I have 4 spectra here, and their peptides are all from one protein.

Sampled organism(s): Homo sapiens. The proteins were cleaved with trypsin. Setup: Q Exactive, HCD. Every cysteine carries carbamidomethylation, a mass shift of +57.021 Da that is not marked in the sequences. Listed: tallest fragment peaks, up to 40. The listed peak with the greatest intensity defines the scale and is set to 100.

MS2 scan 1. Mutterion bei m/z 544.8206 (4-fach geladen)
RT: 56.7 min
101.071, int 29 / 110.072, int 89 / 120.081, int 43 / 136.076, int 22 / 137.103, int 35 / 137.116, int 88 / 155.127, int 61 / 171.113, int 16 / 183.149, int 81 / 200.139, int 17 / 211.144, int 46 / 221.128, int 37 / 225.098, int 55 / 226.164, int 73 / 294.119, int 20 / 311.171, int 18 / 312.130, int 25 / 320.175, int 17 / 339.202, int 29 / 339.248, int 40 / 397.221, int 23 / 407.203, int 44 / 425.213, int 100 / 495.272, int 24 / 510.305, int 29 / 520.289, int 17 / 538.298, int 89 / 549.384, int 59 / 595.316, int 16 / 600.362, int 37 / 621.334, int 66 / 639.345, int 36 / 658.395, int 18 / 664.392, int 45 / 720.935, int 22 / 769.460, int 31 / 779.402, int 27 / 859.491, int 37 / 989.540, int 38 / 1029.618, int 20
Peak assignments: {"155.127": "y_1 +K[Label:13C(6)15N(2)]", "226.164": "y_2 +A", "339.248": "y_3 +I", "549.384": "y_5 +PI", "1029.618": "y_9", "600.362": "y_11 2+ +AV", "664.392": "y_12 2+ +Q", "720.935": "y_13 2+ +L", "769.460": "y_14 2+ +P", "225.098": "b_2 +HS", "312.130": "b_3 +S", "425.213": "b_4 +L", "538.298": "b_5 +I", "639.345": "b_6 +T", "320.175": "b_6 2+", "137.116": "y_1-H2O", "294.119": "b_3-H2O", "407.203": "b_4-H2O", "520.289": "b_5-H2O", "621.334": "b_6-H2O", "311.171": "b_6-H2O 2+", "397.221": "a_4", "510.305": "a_5", "171.113": "AV internal", "183.149": "PL-CO internal", "211.144": "PL internal", "339.202": "PLQ internal", "101.071": "Q immonium", "110.072": "H immonium"}
First choice: HSSLITPLQAVAQR[Label:13C(6)15N(4)]DPIIAK[Label:13C(6)15N(2)]
Est. probability: 99%
Could also be: n/a

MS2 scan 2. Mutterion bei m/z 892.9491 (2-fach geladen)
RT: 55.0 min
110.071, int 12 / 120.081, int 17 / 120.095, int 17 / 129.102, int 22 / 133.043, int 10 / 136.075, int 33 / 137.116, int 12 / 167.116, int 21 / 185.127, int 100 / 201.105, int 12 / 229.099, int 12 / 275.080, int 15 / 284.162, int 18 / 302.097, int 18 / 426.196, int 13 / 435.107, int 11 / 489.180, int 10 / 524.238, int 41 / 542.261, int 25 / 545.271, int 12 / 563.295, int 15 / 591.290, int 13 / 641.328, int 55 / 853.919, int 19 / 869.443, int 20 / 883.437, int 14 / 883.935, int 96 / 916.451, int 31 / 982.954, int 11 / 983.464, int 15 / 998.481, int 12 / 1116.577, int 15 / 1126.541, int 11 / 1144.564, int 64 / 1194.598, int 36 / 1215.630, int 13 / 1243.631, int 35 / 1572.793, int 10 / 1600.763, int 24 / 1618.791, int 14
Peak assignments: {"185.127": "y_1 +R[Label:13C(6)15N(4)]", "542.261": "y_4 +PME", "641.328": "y_5 +V", "869.443": "y_7 +VE", "998.481": "y_8 +E", "1194.598": "y_10 +PV", "591.290": "b_4", "916.451": "b_7 +PVE", "1144.564": "b_9 +VE", "1243.631": "b_10 +V", "1600.763": "b_13 +PME", "167.116": "y_1-H2O", "1126.541": "b_9-H2O", "563.295": "a_4", "1215.630": "a_10", "883.935": "parent-H2O 2+", "201.105": "PM-CO internal", "229.099": "PM internal", "120.081": "F immonium", "136.075": "Y immonium"}
First choice: R[Label:13C(6)15N(4)]YNFPVEVEVPMER[Label:13C(6)15N(4)]
Est. probability: 99%
Could also be: n/a

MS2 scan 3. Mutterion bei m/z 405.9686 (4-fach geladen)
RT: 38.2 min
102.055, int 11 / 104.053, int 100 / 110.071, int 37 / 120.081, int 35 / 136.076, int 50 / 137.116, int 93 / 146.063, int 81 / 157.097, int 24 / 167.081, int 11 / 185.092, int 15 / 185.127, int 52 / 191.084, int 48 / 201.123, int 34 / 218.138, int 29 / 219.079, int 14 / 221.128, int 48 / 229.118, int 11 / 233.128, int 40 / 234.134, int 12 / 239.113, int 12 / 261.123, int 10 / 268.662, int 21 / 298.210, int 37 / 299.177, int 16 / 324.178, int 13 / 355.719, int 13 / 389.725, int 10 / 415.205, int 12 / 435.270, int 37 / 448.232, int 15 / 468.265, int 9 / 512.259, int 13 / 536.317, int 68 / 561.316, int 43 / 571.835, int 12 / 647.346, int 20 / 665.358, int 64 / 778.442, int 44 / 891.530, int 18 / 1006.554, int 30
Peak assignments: {"185.127": "y_1 +R[Label:13C(6)15N(4)]", "298.210": "y_2 +L", "435.270": "y_3 +H", "218.138": "y_3 2+", "536.317": "y_4 +T", "268.662": "y_4 2+", "665.358": "y_5 +E", "778.442": "y_6 +L", "389.725": "y_6 2+", "891.530": "y_7 +I", "1006.554": "y_8 +D", "571.835": "y_9 2+ +K[Label:13C(6)15N(2)]", "468.265": "y_11 3+ +PY", "219.079": "b_2 +MS", "647.346": "y_5-H2O", "324.178": "y_5-H2O 2+", "191.084": "a_2", "157.097": "SP-CO internal", "167.081": "SP-H2O internal", "185.092": "SP internal", "201.123": "DI-CO internal", "229.118": "DI internal", "233.128": "PY-CO internal", "239.113": "TH internal", "261.123": "PY internal", "415.205": "YK[Label:13C(6)15N(2)]D internal", "512.259": "PYK[Label:13C(6)15N(2)]D internal", "102.055": "E immonium", "104.053": "M immonium", "110.071": "H immonium", "136.076": "Y immonium"}
First choice: MSPYK[Label:13C(6)15N(2)]DILETHLR[Label:13C(6)15N(4)]
Est. probability: 99%
Could also be: n/a

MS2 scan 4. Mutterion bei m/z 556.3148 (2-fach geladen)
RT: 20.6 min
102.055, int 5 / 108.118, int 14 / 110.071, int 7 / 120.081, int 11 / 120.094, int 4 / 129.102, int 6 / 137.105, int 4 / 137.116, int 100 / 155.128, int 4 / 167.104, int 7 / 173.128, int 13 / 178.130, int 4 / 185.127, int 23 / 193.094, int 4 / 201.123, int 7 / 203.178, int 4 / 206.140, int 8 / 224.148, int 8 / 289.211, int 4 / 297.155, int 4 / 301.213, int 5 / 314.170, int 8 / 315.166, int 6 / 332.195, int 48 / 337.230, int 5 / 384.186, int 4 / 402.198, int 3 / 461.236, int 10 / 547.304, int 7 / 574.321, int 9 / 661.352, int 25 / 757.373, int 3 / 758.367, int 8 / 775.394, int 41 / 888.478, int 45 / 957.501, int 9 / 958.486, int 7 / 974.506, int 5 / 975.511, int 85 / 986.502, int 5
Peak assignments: {"185.127": "y_1 +R[Label:13C(6)15N(4)]", "332.195": "y_2 +F", "461.236": "y_3 +E", "574.321": "y_4 +I", "661.352": "y_5 +S", "775.394": "y_6 +N", "888.478": "y_7 +L", "975.511": "y_8 +S", "224.148": "b_2 +K[Label:13C(6)15N(2)]S", "337.230": "b_3 +L", "315.166": "y_2-NH3", "758.367": "y_6-NH3", "957.501": "y_8-H2O", "958.486": "y_8-NH3", "206.140": "b_2-H2O", "547.304": "parent-H2O 2+", "173.128": "SL-CO internal", "201.123": "SL internal", "402.198": "SLNS internal", "102.055": "E immonium", "120.081": "F immonium"}
First choice: K[Label:13C(6)15N(2)]SLNSIEFR[Label:13C(6)15N(4)]
Est. probability: 99%
Could also be: n/a

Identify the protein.
DNA-dependent protein kinase catalytic subunit (PRKDC, P78527).